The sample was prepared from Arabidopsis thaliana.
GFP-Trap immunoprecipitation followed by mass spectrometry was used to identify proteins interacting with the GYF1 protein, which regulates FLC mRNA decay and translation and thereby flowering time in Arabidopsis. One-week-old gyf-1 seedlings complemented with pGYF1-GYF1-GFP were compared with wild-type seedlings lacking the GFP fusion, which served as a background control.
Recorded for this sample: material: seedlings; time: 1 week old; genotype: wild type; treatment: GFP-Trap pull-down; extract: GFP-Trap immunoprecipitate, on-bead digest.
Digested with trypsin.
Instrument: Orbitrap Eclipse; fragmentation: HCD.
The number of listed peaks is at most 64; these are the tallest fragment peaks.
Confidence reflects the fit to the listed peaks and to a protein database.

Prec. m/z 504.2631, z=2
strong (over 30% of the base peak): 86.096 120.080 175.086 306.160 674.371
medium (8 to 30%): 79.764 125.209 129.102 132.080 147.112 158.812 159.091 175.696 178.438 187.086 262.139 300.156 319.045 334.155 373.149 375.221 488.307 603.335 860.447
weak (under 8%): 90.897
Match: FWADLIDK
Est. probability: 0.99
Modified residues: none; Molecular formula: C49H70N10O13; Theoretical neutral mass: 1006.5124 Da; Explained intensity: 76%; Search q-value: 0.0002; Observed mass: 1006.512 Da
Peak labels: 120.080 immonium F | 674.371 y6 | 306.160 a2 | 86.096 immonium L/I | 300.156 internal ADL | 262.139 y2 | 860.447 y7 | 334.155 b2 | 159.091 immonium W | 603.335 y5 | 488.307 y4 | 147.112 y1 | 375.221 y3 | 129.102 y1-H2O | 373.149 internal WAD